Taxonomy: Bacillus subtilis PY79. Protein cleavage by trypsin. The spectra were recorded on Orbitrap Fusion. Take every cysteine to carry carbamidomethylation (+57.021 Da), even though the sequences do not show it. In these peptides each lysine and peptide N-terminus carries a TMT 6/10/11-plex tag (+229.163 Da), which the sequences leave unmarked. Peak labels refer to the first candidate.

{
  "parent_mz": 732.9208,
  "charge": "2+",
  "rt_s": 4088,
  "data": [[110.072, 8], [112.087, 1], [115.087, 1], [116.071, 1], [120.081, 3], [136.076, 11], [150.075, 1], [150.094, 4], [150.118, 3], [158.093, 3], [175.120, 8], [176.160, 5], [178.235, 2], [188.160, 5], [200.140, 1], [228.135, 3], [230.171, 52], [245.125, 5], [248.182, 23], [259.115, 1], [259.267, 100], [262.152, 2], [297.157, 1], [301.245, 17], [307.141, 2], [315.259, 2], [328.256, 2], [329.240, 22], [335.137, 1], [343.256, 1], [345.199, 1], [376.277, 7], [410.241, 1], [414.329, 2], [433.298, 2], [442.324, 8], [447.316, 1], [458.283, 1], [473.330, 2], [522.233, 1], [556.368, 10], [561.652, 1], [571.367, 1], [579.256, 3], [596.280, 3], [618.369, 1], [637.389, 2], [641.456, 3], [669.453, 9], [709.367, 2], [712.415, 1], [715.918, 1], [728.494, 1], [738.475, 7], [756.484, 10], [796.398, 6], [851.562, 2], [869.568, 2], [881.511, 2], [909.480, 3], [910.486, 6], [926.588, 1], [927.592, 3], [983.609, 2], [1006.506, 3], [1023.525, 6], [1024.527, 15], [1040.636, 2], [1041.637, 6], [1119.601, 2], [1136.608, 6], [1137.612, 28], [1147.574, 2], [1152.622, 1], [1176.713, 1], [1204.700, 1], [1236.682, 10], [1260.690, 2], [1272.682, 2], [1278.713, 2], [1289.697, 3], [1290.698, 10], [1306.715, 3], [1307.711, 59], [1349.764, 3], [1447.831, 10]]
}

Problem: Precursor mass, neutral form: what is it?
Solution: Neutral mass = 2 × (m/z − 1.00728) = 1463.827 Da.

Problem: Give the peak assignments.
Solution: 175.120 [y1]; 262.152 [y2]; 596.280 [y6]; 709.367 [y7]; 796.398 [y8]; 909.480 [y9]; 1023.525 [y10]; 1136.608 [y11]; 329.240 [b1]; 442.324 [b2]; 556.368 [b3]; 669.453 [b4]; 756.484 [b5]; 869.568 [b6]; 926.588 [b7]; 983.609 [b8]; 1040.636 [b9]; 158.093 [y1-NH3]; 245.125 [y2-NH3]; 522.233 [y5-NH3]; 579.256 [y6-NH3]; 1006.506 [y10-NH3]; 738.475 [b5-H2O]; 851.562 [b6-H2O]; 301.245 [a1]; 414.329 [a2]; 641.456 [a4]; 728.494 [a5]; 228.135 [int LGG]; 335.137 [int GGGY]; 112.087 [imm(R-NH3)]; 136.076 [imm(Y)]; 230.171 [cleaved tag]

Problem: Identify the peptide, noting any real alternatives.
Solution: VINLSLGGGYSR [99%]

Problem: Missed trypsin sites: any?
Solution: None present.